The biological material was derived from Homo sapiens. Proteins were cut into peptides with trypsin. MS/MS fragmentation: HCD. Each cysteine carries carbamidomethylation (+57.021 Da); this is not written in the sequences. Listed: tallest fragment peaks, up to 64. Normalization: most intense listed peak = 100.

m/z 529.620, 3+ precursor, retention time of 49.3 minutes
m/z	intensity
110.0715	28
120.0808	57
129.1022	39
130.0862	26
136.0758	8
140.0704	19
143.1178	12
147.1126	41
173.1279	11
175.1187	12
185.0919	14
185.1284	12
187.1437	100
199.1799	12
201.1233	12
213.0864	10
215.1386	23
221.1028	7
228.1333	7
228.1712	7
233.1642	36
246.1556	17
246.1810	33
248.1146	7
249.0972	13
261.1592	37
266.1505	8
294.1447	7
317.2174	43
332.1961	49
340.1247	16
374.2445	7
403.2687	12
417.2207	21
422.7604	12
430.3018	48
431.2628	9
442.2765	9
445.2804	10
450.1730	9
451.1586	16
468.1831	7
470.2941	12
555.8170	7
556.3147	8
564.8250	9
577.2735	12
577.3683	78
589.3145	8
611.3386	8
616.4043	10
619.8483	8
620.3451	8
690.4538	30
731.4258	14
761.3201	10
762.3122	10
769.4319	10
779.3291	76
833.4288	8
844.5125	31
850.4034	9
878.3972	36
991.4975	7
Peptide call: ETVQHSDVLFLAVK picked at isotope +1 - 0.90
Mods: none; Elemental formula: C72H116N18O22; Protein's organism: Homo sapiens; Neutral mass: 1585.838 Da (M+1 peak); Residues the ladder does not order: E1-Q4, H5-V8
Interpreted peaks:
110.0715	28	imm(H)
120.0808	57	imm(F)
129.1022	39	y1-H2O
130.0862	26	y1-NH3
136.0758	8	?
140.0704	19	?
143.1178	12	?
147.1126	41	y1
173.1279	11	TV-CO internal
175.1187	12	?
185.0919	14	?
185.1284	12	LA internal
187.1437	100	?
199.1799	12	?
201.1233	12	TV internal
213.0864	10	b2-H2O
215.1386	23	?
221.1028	7	?
228.1333	7	VQ internal
228.1712	7	y2-H2O
233.1642	36	LF-CO internal
246.1556	17	?
246.1810	33	y2
248.1146	7	?
249.0972	13	?
261.1592	37	LF internal
266.1505	8	?
294.1447	7	?
317.2174	43	y3
332.1961	49	FLA internal
340.1247	16	HSD internal
374.2445	7	LFL internal
403.2687	12	?
417.2207	21	?
422.7604	12	?
430.3018	48	y4
431.2628	9	FLAV internal
442.2765	9	?
445.2804	10	LFLA internal
450.1730	9	?
451.1586	16	?
468.1831	7	QHSD internal
470.2941	12	?
555.8170	7	y10-H2O²⁺
556.3147	8	y10-NH3²⁺
564.8250	9	y10²⁺
577.2735	12	b5-H2O
577.3683	78	y5
589.3145	8	?
611.3386	8	?
616.4043	10	?
619.8483	8	y11-H2O²⁺
620.3451	8	y11-NH3²⁺
690.4538	30	y6
731.4258	14	?
761.3201	10	?
762.3122	10	?
769.4319	10	?
779.3291	76	b7-H2O
833.4288	8	?
844.5125	31	?
850.4034	9	?
878.3972	36	b8-H2O
991.4975	7	?